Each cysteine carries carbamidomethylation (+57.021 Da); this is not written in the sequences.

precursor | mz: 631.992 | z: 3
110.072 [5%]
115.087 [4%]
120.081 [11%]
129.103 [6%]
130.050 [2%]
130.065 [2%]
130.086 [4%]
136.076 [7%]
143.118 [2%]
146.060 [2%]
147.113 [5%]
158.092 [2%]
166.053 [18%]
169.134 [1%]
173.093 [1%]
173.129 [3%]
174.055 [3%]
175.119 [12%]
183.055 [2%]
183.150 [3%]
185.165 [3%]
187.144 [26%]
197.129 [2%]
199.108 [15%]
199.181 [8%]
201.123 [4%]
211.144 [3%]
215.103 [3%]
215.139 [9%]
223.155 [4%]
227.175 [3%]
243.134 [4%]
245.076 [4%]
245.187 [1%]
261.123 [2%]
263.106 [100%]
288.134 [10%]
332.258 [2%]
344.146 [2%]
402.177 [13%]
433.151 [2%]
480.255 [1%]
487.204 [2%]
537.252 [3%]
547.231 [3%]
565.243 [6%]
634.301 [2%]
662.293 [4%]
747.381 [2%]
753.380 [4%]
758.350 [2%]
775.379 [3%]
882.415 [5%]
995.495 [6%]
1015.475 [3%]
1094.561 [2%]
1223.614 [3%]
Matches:
1. TLVDELEVIEGMKFDR [90%]
Modified residues: none
Molecular formula: C83H136N20O28S
Monoisotopic mass: 1892.9554 Da
Intensity explained: 24%
Bonds covered: 7 of 15
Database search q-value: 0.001
Source protein: Heat shock protein 60 (Hsp60, A0A2H1WYZ7)
Observed mass: 1892.954 Da
What each peak is:
  120.08 immonium F
  158.09 y1-NH3
  175.12 y1
  187.14 a2
  197.13 b2-H2O
  215.14 b2
  344.15 internal-VDE
  487.20 internal-DELE
  753.38 y6
  882.42 y7
  995.50 y8
  1094.56 y9
  1223.61 y10

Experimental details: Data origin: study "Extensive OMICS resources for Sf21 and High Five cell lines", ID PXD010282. The study's record names Spodoptera frugiperda and Trichoplusia ni. Sample conditions: strain: Sf21; material: cells; extract: tryptic peptides, high pH reversed-phase prefractionated; method: MaxQuant Andromeda peak list, HCD FTMS. Digest: trypsin. The peak lists were processed by MaxQuant, which moves fragments of known charge to their 1+ m/z.